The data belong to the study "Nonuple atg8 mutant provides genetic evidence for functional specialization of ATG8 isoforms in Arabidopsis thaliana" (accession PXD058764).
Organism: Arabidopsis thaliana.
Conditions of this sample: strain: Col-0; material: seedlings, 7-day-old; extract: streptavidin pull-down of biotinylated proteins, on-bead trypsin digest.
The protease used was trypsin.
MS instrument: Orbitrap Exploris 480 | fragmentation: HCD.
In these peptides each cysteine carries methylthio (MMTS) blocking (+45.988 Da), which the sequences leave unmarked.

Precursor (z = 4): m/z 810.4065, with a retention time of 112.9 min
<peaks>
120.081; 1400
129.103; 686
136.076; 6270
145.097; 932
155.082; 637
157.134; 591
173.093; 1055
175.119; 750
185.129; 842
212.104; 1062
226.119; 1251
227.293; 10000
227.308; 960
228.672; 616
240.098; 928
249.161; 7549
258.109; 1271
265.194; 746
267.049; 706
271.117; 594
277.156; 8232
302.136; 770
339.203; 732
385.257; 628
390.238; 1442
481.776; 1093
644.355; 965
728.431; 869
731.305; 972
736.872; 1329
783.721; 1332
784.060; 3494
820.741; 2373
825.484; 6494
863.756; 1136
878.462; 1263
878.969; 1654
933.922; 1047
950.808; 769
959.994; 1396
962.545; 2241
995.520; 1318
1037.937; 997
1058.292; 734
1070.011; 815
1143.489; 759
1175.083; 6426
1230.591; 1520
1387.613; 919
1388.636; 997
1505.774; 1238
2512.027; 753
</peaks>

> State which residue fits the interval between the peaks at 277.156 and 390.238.
The distance between the peaks is 113.082, which fits the residue mass of leucine or isoleucine (L/I), 113.084.

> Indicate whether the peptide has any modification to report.
The answer is no.

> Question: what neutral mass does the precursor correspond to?
Neutral mass = 4 × (m/z − 1.00728) = 3237.597 Da.

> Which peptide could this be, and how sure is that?
YLIATAEQPLCAYHIDEWIHPTELPLR
Probability correct: 99%

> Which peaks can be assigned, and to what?
b2 = 277.156, a2 = 249.161, y7 = 825.484, y19²⁺ = 1175.083, immonium Y = 136.076, y19³⁺+i = 784.060, y8 = 962.545, y14²⁺+i = 878.969, y20-NH3²⁺ = 1230.591, b3 = 390.238, y15²⁺ = 959.994, y19³⁺ = 783.721, y16²⁺ = 995.520, internal-EQ = 258.109, y14²⁺ = 878.462, internal-QP = 226.119, y12 = 1505.774, y8²⁺ = 481.776, internal-AT = 173.093, internal-PLCAYH = 731.305, internal-AT-CO = 145.097, internal-EQ-H2O = 240.098, y6 = 728.431, internal-IA = 185.129, y17²⁺ = 1070.011, internal-TAE = 302.136, y1 = 175.119, internal-QPL = 339.203, internal-AT-H2O = 155.082, y3 = 385.257, internal-IA-CO = 157.134

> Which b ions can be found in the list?
b2 and b3.